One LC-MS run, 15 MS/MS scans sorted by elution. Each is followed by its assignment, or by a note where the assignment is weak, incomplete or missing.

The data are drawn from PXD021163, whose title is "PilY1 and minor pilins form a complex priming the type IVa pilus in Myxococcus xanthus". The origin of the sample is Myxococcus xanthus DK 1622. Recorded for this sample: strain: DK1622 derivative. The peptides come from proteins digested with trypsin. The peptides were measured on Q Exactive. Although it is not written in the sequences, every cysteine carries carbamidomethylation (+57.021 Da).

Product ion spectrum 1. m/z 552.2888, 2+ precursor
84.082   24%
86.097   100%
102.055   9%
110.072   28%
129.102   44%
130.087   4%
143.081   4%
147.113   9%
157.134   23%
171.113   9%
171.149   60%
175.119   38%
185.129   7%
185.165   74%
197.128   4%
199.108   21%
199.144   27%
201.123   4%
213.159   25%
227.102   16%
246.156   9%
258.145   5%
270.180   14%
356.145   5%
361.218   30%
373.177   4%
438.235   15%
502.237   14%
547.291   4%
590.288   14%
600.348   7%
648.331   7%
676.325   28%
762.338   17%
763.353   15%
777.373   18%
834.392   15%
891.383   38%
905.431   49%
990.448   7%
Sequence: VVAASPTSSER (confident)
Elemental formula: C45H78N14O18
Matched intensity: 31%
Identified fragments: 102.055 [immonium E], 171.149 [a2], 175.119 [y1], 199.144 [b2], 270.180 [b3], 373.177 [y3-H2O], 676.325 [y6], 763.353 [y7], 834.392 [y8], 905.431 [y9]

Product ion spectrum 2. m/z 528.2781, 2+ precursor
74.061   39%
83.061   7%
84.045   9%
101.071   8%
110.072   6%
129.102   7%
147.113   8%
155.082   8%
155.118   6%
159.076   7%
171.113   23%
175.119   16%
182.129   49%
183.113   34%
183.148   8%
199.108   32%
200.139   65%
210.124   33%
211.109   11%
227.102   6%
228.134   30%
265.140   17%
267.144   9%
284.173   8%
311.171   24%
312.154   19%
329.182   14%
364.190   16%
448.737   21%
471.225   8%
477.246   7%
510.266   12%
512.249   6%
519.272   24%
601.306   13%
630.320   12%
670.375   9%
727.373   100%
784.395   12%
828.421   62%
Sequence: QVTPTPAGER (confident)
Elemental formula: C44H74N14O16
Matched intensity: 70%
Identified fragments: 74.061 [immonium T], 84.045 [immonium E-H2O], 101.071 [a1], 171.113 [TP-CO internal], 175.119 [y1], 199.108 [TP internal], 200.139 [a2], 210.124 [b2-H2O], 211.109 [b2-NH3], 228.134 [b2], 265.140 [y5++], 311.171 [b3-H2O], 312.154 [b3-NH3], 329.182 [b3], 364.190 [y7++], 512.249 [y5-NH3], 519.272 [precursor-H2O++], 630.320 [y6], 727.373 [y7], 828.421 [y8]

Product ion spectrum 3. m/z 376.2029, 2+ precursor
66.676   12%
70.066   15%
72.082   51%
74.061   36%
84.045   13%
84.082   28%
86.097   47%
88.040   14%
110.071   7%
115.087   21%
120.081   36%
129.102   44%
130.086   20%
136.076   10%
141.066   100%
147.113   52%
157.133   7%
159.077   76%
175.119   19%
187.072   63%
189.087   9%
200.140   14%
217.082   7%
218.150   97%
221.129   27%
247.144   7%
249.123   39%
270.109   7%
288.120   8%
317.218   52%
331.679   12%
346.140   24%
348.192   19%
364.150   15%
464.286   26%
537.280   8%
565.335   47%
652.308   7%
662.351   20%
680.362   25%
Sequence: ADTFVAK (confident)
Elemental formula: C34H54N8O11
Matched intensity: 77%
Identified fragments: 72.082 [immonium V], 74.061 [immonium T], 84.082 [immonium K-NH3], 88.040 [immonium D], 120.081 [immonium F], 129.102 [y1-H2O], 130.086 [y1-NH3], 147.113 [y1], 159.077 [a2], 187.072 [b2], 189.087 [DT-CO internal], 200.140 [y2-H2O], 217.082 [DT internal], 218.150 [y2], 221.129 [TF-CO internal], 247.144 [FV internal], 249.123 [TF internal], 270.109 [b3-H2O], 288.120 [b3], 317.218 [y3], 331.679 [y6-H2O++], 346.140 [DTF-H2O internal], 348.192 [TFV internal], 364.150 [DTF internal], 464.286 [y4], 565.335 [y5], 662.351 [y6-H2O], 680.362 [y6]

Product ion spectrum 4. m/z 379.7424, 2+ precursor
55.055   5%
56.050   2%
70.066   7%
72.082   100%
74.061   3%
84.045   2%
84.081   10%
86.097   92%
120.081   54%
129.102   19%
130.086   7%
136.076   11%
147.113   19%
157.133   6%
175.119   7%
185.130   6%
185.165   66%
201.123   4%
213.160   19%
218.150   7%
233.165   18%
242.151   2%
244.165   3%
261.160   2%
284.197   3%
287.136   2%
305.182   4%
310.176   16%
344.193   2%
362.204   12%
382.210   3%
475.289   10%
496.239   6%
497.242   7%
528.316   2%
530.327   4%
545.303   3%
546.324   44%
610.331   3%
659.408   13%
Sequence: VLALGSAK (confident)
Elemental formula: C34H63N9O10
Matched intensity: 74%
Identified fragments: 72.082 [immonium V], 84.081 [immonium K-NH3], 86.097 [immonium L/I], 129.102 [y1-H2O], 130.086 [y1-NH3], 147.113 [y1], 157.133 [LA-CO internal], 185.130 [LA internal], 185.165 [a2], 201.123 [y2-NH3], 213.160 [b2], 218.150 [y2], 242.151 [ALG internal], 284.197 [b3], 305.182 [y3], 344.193 [y4-H2O], 362.204 [y4], 475.289 [y5], 528.316 [y6-H2O], 546.324 [y6], 659.408 [y7]

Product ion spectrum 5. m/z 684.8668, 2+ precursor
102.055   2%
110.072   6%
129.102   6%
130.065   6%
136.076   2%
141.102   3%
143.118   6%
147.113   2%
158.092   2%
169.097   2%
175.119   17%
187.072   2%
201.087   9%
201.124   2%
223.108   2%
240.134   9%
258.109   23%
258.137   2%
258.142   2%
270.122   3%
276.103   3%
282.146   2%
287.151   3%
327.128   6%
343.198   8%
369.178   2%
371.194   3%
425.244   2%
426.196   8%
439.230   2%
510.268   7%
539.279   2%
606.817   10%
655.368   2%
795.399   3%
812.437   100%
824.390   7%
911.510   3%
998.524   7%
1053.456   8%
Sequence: AEGLSVPAAQAQAR (fairly confident)
Elemental formula: C57H97N19O20
Matched intensity: 64%
Identified fragments: 102.055 [immonium E], 141.102 [PA-CO internal], 158.092 [y1-NH3], 169.097 [PA internal], 175.119 [y1], 187.072 [EG internal], 201.087 [b2], 201.124 [LS internal], 240.134 [PAA internal], 258.109 [b3], 343.198 [a4], 371.194 [b4], 439.230 [PAAQA internal], 539.279 [b6-H2O], 812.437 [y8], 911.510 [y9]

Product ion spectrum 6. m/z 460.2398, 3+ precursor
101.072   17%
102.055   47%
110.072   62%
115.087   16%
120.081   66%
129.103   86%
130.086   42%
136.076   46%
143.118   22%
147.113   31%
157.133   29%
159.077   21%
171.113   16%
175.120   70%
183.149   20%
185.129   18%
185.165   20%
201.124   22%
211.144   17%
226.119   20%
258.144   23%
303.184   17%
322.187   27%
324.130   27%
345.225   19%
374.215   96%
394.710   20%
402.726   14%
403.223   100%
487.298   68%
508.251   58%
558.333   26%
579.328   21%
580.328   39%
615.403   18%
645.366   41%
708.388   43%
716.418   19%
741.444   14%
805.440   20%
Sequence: AIHADPESALAQR (confident)
Elemental formula: C58H95N19O20
Matched intensity: 42%
Identified fragments: 101.072 [immonium Q], 102.055 [immonium E], 110.072 [immonium H], 157.133 [a2], 175.120 [y1], 185.129 [b2], 322.187 [b3], 324.130 [HAD internal], 374.215 [y3], 487.298 [y4], 508.251 [b5], 558.333 [y5], 645.366 [y6]

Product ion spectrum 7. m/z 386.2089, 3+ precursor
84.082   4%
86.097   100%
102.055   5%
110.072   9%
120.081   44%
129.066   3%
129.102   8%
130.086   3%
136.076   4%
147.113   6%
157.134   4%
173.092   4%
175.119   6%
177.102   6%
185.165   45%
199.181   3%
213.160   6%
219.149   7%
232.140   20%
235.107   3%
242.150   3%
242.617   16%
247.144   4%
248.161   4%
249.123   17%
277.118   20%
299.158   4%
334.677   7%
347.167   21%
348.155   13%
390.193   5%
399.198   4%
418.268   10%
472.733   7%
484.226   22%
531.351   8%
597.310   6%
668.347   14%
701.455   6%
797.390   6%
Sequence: LVFFICTEK (leaning)
Identified fragments: 84.082 [immonium K-NH3], 86.097 [immonium L/I], 102.055 [immonium E], 120.081 [immonium F], 129.102 [y1-H2O], 130.086 [y1-NH3], 147.113 [y1], 185.165 [a2], 213.160 [b2], 219.149 [VF-CO internal], 247.144 [VF internal], 390.193 [y6-H2O++], 399.198 [y6++], 472.733 [y7++], 797.390 [y6]
Likely also present: AGLIGLTK (2+), giving 129.066 [b2], 242.150 [b3], 248.161 [y2], 418.268 [y4], 531.351 [y5], 701.455 [y7]

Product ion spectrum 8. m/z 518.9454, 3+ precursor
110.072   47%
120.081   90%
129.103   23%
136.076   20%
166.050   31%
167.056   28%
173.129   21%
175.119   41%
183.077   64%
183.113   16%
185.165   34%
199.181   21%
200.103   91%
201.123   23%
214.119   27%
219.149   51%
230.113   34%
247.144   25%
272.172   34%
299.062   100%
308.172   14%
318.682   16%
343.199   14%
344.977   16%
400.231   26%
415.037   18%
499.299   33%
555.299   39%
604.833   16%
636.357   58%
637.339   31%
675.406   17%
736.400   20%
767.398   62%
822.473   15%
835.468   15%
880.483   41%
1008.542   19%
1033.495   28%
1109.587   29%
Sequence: AQFVTQLMHVQPR (confident)
Elemental formula: C69H111N21O18S
Matched intensity: 66%
Identified fragments: 110.072 [immonium H], 120.081 [immonium F], 173.129 [VT-CO internal], 175.119 [y1], 183.077 [b2-NH3], 183.113 [VT-H2O internal], 200.103 [b2], 201.123 [VT internal], 219.149 [FV-CO internal], 230.113 [TQ internal], 247.144 [FV internal], 272.172 [y2], 318.682 [y5++], 343.199 [TQL internal], 400.231 [y3], 499.299 [y4], 555.299 [y9++], 604.833 [y10++], 636.357 [y5], 767.398 [y6], 880.483 [y7], 1008.542 [y8], 1109.587 [y9]

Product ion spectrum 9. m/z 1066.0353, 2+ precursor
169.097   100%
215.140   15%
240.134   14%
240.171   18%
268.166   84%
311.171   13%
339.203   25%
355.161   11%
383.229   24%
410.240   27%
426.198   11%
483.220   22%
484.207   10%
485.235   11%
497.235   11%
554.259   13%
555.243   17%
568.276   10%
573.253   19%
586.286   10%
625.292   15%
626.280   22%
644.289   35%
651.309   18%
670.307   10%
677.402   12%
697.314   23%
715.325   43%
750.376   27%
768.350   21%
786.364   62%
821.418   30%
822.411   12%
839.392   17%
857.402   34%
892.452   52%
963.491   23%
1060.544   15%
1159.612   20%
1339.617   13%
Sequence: AETEAAAAAAPAGEGAPAVAAPAVP (fairly confident)
Elemental formula: C92H147N25O33
Matched intensity: 59%
Identified fragments: 215.140 [y2], 240.134 [AAP internal], 268.166 [y3-H2O], 311.171 [AAAP internal], 339.203 [APAV internal], 355.161 [PAGE internal], 383.229 [y4], 410.240 [PAVAA internal], 483.220 [PAGEGA internal], 484.207 [b5-H2O], 555.243 [b6-H2O], 573.253 [b6], 626.280 [b7-H2O], 644.289 [b7], 697.314 [b8-H2O], 715.325 [b8], 768.350 [b9-H2O], 786.364 [b9], 839.392 [b10-H2O], 857.402 [b10], 1159.612 [y14-H2O], 1339.617 [b16]

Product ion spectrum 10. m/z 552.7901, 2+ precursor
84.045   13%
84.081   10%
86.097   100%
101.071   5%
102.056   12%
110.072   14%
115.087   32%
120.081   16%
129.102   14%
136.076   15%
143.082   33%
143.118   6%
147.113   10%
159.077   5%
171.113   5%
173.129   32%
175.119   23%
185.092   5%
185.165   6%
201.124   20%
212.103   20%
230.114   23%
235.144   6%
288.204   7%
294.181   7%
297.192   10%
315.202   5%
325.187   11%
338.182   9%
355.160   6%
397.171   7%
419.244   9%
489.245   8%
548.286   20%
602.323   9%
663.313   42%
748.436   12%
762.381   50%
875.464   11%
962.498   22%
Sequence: AASLVDEMLR (confident)
Elemental formula: C46H81N13O16S
Matched intensity: 72%
Identified fragments: 84.045 [immonium E-H2O], 86.097 [immonium L/I], 102.056 [immonium E], 115.087 [a2], 143.082 [b2], 159.077 [AS internal], 173.129 [SL-CO internal], 175.119 [y1], 201.124 [SL internal], 212.103 [b3-H2O], 230.114 [b3], 288.204 [y2], 325.187 [b4-H2O], 419.244 [y3], 548.286 [y4], 663.313 [y5], 762.381 [y6], 875.464 [y7], 962.498 [y8]

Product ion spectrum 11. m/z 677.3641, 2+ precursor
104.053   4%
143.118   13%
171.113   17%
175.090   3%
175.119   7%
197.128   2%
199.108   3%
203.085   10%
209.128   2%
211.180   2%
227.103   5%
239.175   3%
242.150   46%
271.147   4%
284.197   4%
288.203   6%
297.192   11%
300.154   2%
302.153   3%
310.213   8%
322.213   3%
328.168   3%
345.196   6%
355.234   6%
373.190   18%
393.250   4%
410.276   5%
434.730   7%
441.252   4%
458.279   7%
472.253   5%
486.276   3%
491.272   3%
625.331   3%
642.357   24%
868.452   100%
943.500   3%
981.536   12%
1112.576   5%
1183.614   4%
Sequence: GIAMLPEPQELR (confident)
Elemental formula: C59H100N16O18S
Matched intensity: 80%
Identified fragments: 104.053 [immonium M], 143.118 [a2], 171.113 [b2], 175.090 [AM-CO internal], 175.119 [y1], 199.108 [PE-CO internal], 203.085 [AM internal], 227.103 [PE internal], 242.150 [b3], 288.203 [y2], 345.196 [a4], 373.190 [b4], 434.730 [y7++], 458.279 [a5], 486.276 [b5], 491.272 [y8++], 625.331 [y5-NH3], 642.357 [y5], 868.452 [y7], 981.536 [y8], 1112.576 [y9], 1183.614 [y10]

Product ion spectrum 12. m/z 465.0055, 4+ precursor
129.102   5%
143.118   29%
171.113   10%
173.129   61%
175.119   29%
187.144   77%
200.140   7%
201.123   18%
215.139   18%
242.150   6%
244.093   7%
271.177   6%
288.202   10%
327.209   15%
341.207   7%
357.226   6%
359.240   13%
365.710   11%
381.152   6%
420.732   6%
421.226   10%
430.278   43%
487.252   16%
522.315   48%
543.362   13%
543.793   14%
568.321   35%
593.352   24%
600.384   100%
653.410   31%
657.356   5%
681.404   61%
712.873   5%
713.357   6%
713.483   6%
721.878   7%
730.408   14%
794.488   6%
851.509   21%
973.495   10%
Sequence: TLSLENLIDQHAPHIR (confident)
Elemental formula: C81H133N25O25
Matched intensity: 38%
Identified fragments: 175.119 [y1], 187.144 [a2], 215.139 [b2], 271.177 [y2-NH3], 288.202 [y2], 365.710 [y6++], 381.152 [DQH internal], 421.226 [y7-NH3++], 487.252 [y8++], 522.315 [y4], 543.793 [y9++], 593.352 [y5], 657.356 [y11++], 712.873 [y12-H2O++], 721.878 [y12++], 730.408 [y6], 973.495 [y8]
Likely also present: SLRPNLLGLAALR (3+), giving 201.123 [b2], 357.226 [b3], 359.240 [y3], 430.278 [y4], 543.362 [y5], 568.321 [b5], 600.384 [y6], 681.404 [b6], 794.488 [b7], 851.509 [b8]

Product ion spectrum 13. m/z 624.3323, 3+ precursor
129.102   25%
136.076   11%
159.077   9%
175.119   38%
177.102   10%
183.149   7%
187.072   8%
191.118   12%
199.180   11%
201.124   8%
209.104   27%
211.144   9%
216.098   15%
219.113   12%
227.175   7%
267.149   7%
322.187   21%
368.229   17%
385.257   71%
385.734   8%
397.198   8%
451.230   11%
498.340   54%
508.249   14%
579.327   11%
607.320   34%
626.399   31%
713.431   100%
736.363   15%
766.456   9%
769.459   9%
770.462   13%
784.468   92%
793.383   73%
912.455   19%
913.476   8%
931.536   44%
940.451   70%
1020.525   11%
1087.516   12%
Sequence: AHIEGVEGFFASQLPLR (confident)
Elemental formula: C86H131N23O24
Matched intensity: 87%
Identified fragments: 159.077 [AS internal], 175.119 [y1], 183.149 [LP-CO internal], 187.072 [EG internal], 191.118 [FA-CO internal], 209.104 [b2], 211.144 [LP internal], 216.098 [SQ internal], 219.113 [FA internal], 322.187 [b3], 368.229 [y3-NH3], 385.257 [y3], 397.198 [b8++], 451.230 [b4], 498.340 [y4], 508.249 [b5], 579.327 [a6], 607.320 [b6], 626.399 [y5], 713.431 [y6], 736.363 [b7], 766.456 [y7-H2O], 784.468 [y7], 793.383 [b8], 912.455 [a9], 931.536 [y8], 940.451 [b9], 1087.516 [b10]

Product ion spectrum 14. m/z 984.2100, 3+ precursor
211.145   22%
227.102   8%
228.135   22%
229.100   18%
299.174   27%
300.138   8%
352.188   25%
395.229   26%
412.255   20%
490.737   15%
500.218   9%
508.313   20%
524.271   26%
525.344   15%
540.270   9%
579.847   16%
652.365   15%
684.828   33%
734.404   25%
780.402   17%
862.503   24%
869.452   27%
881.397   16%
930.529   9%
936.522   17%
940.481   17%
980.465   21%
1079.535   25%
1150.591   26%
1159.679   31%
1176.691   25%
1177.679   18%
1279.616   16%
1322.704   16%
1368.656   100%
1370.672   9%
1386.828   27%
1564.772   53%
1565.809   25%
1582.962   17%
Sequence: QVALLKPPTVEPLPVPMAEAPFHVVAEA (fairly confident)
Elemental formula: C138H220N32O37S
Matched intensity: 63%
Identified fragments: 211.145 [PL internal], 227.102 [EP internal], 228.135 [b2], 229.100 [PM internal], 299.174 [b3], 300.138 [PMA internal], 395.229 [b4-NH3], 412.255 [b4], 500.218 [PMAEA internal], 508.313 [b5-NH3], 524.271 [PPTVE internal], 525.344 [b5], 579.847 [b11-H2O++], 684.828 [y13++], 869.452 [y8], 940.481 [y9], 1159.679 [b11-NH3], 1176.691 [b11], 1368.656 [y13], 1386.828 [b13], 1564.772 [y15], 1582.962 [b15]

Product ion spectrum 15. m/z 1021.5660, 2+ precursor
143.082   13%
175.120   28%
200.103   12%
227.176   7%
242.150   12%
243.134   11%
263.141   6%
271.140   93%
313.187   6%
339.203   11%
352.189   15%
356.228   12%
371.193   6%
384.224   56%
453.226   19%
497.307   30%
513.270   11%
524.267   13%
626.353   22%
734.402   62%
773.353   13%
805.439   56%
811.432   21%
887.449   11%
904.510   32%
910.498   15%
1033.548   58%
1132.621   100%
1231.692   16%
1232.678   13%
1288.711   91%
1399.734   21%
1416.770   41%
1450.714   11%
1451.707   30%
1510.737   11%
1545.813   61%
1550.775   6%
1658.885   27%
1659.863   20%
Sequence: AAQLLEQGVVEVAPLAFMR (fairly confident)
Elemental formula: C92H152N24O26S
Matched intensity: 86%
Identified fragments: 143.082 [b2], 175.120 [y1], 200.103 [AQ internal], 227.176 [LL internal], 242.150 [QL internal], 243.134 [LE internal], 271.140 [b3], 313.187 [AQL internal], 356.228 [a4], 371.193 [LEQ internal], 384.224 [b4], 453.226 [y3], 497.307 [b5], 524.267 [y4], 626.353 [b6], 734.402 [y6], 805.439 [y7], 811.432 [b8], 904.510 [y8], 910.498 [b9], 1033.548 [y9], 1132.621 [y10], 1231.692 [y11], 1288.711 [y12], 1399.734 [y13-NH3], 1416.770 [y13], 1545.813 [y14], 1658.885 [y15]